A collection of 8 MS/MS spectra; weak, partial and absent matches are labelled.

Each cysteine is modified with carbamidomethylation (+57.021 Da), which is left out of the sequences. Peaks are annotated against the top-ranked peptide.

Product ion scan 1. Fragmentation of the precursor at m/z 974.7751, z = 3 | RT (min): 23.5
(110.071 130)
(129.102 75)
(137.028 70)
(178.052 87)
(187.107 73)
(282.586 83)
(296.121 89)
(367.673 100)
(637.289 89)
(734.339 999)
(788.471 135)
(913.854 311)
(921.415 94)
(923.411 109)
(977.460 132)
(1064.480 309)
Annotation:
| m/z | ion |
|---|---|
| 637.289 | y(7)+ |
| 734.339 | y(8)+ +P |
| 367.673 | y(8)++ |
| 977.460 | y(11)+ +GSV |
| 187.107 | int. SV |
Leading candidate: EDKSPSEESAPTTSPESVSGSVPSSGSSGR
Confidence: 0.60

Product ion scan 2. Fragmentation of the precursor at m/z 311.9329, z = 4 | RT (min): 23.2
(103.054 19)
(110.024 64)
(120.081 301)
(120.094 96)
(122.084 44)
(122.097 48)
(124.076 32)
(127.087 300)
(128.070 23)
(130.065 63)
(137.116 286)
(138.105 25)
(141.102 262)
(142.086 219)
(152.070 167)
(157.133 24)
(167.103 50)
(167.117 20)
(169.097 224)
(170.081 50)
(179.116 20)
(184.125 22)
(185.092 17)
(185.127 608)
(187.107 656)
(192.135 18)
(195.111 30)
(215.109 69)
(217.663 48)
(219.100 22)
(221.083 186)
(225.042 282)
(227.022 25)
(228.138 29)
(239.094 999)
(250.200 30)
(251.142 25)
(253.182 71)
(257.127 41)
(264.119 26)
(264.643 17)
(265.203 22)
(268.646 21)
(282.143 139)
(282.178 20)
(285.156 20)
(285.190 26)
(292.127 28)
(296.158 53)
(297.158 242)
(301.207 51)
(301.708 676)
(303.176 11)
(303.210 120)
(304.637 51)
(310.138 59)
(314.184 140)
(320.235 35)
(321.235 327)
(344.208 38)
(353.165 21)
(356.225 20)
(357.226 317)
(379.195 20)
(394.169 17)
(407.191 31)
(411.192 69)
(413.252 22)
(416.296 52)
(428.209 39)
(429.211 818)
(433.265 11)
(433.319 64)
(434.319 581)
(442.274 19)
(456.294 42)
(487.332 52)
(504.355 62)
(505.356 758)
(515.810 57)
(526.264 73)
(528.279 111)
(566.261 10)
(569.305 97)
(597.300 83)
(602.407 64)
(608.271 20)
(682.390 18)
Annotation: -
Leading candidate: none found

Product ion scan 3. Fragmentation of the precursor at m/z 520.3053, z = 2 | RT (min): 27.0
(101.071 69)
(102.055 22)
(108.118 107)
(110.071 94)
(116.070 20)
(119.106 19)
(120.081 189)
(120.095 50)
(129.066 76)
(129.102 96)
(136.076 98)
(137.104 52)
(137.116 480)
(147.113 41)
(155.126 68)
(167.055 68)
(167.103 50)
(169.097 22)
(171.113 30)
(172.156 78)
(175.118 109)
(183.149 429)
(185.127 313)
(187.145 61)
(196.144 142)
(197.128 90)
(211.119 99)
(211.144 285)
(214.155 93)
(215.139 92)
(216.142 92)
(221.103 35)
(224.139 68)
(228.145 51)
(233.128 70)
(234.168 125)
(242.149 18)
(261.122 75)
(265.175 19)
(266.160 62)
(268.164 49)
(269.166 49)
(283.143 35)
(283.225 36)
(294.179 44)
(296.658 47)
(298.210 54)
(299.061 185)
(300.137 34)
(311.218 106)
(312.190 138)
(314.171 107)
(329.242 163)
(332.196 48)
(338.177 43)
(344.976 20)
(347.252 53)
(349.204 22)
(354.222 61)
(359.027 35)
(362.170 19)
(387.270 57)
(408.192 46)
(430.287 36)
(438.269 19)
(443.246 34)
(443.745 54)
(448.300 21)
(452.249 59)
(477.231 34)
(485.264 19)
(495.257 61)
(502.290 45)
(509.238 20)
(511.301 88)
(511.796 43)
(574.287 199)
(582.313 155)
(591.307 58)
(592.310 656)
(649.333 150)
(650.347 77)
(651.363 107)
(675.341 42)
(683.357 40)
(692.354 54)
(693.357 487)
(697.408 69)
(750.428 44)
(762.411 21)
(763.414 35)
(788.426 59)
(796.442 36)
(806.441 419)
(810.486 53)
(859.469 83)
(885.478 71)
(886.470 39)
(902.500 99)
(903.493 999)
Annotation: -
Leading candidate: no confident match

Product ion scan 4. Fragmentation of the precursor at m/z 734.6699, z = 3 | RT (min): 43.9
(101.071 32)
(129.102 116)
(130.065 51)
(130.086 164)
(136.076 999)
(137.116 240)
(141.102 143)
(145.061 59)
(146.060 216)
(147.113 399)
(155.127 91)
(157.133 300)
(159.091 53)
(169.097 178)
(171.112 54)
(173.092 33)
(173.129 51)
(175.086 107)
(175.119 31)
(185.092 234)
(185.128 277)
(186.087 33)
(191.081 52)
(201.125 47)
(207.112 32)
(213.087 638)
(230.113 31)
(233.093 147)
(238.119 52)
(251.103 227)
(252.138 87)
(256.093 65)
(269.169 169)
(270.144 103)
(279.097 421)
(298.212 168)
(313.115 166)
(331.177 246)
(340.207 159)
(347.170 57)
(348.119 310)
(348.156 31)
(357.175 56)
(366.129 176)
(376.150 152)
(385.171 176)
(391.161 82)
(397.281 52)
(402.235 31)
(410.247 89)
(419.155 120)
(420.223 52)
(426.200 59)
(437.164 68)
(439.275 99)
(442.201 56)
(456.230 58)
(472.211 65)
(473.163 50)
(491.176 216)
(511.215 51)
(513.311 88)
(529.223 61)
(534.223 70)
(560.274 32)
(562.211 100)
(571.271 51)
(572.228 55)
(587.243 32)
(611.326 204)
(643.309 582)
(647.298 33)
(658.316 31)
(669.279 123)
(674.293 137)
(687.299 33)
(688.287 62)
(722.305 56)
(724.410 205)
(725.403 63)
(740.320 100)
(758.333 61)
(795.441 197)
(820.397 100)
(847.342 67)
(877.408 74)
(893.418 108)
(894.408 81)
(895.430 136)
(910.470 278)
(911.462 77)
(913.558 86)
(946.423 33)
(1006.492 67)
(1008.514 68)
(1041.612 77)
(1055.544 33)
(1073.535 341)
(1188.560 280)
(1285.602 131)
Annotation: -
Leading candidate: no reliable match

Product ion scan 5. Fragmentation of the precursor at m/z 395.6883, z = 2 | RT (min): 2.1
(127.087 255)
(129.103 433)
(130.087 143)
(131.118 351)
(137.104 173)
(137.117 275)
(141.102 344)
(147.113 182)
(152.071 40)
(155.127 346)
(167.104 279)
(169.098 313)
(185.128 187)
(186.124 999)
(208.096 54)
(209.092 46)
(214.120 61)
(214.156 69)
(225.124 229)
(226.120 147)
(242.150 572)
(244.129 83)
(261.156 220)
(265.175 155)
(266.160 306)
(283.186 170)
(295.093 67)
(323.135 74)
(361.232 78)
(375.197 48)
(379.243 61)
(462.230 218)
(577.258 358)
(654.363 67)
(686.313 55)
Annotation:
| m/z | ion |
|---|---|
| 147.113 | y(1)+ +K |
| 261.156 | y(2)+ +N |
| 375.197 | y(3)+ +N |
| 462.230 | y(4)+ +S |
| 577.258 | y(5)+ +D |
| 214.120 | b(2)+ +NV |
| 129.103 | y(1)-H2O+ |
| 130.087 | y(1)-NH3+ |
| 244.129 | y(2)-NH3+ |
| 186.124 | a(2)+ |
Leading candidate: NVDSNNK
Confidence: 0.90

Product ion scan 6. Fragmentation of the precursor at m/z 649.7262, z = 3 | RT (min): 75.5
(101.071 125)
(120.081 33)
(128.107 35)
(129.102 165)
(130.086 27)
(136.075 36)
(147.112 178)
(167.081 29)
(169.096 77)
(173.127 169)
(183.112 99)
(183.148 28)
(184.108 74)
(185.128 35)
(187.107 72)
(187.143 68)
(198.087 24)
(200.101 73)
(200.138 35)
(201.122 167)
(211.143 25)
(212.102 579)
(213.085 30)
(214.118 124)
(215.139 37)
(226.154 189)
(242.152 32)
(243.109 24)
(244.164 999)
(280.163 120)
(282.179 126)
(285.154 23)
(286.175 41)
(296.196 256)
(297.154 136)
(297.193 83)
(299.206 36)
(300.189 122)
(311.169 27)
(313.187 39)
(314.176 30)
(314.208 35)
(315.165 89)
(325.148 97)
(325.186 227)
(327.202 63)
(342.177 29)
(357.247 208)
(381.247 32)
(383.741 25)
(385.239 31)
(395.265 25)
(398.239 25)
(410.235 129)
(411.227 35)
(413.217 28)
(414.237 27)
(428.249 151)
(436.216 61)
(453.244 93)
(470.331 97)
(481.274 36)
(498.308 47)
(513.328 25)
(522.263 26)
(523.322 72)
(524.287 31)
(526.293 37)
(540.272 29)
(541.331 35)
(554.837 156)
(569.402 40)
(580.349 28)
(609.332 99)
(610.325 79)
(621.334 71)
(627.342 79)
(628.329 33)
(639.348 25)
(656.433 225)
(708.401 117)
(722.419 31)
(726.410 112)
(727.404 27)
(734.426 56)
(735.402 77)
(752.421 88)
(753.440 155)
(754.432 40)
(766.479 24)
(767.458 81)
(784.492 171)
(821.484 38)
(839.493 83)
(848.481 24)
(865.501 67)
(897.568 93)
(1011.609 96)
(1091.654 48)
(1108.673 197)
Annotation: -
Leading candidate: no reliable match

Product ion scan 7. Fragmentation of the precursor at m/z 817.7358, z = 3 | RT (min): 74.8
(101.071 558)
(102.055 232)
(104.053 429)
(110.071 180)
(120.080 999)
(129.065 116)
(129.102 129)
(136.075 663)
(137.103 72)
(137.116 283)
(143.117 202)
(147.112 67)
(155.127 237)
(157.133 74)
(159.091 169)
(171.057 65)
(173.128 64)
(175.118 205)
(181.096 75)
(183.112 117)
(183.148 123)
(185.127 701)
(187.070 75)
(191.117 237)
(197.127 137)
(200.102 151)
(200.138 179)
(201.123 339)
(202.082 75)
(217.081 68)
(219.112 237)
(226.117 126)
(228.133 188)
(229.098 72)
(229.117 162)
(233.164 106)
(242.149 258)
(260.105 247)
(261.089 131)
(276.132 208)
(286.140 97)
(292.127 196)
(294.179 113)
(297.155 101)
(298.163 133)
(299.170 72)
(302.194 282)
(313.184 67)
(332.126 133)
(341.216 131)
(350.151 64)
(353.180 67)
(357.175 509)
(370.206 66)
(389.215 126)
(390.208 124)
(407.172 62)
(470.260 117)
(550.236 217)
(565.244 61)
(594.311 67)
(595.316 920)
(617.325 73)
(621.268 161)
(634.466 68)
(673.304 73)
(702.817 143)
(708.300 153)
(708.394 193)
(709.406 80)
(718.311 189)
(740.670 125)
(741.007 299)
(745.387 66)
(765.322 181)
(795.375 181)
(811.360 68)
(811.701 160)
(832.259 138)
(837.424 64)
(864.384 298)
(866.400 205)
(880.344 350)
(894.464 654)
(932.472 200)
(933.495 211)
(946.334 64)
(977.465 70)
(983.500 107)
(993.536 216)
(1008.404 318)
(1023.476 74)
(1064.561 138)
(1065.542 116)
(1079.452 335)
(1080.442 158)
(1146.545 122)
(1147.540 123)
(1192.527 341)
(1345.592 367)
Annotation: -
Leading candidate: not identified

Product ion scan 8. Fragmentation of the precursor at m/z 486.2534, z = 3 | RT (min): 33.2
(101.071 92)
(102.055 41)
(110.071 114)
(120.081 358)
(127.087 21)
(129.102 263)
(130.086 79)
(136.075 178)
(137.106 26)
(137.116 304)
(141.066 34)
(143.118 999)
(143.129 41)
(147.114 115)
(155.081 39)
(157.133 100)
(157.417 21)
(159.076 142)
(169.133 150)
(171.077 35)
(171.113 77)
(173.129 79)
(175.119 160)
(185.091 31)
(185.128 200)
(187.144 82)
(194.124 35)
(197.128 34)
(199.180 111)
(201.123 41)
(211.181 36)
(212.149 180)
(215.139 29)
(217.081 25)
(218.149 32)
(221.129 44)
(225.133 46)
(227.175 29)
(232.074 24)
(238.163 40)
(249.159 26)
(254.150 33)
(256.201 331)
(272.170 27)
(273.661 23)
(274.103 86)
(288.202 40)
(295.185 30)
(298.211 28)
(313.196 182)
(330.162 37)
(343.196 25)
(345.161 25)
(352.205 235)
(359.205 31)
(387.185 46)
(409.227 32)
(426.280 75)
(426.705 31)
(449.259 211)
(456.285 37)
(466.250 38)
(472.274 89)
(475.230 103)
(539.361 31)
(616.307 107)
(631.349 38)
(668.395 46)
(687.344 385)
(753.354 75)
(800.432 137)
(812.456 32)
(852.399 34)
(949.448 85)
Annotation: -
Leading candidate: no reliable match

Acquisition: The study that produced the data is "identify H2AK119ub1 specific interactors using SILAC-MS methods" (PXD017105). The sample was obtained from Homo sapiens. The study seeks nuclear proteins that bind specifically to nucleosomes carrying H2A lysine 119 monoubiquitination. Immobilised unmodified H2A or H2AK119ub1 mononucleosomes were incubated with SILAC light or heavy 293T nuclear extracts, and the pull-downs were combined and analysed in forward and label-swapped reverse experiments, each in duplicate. The sample: strain: HEK293T; material: nuclear extract pull-down; extract: mononucleosome pull-down, in-gel digest; bait: H2AK119ub1 mononucleosome and unmodified H2A mononucleosome mixed. Proteins were digested with trypsin. For these measurements the instrument was Q Exactive and fragmentation was done by HCD.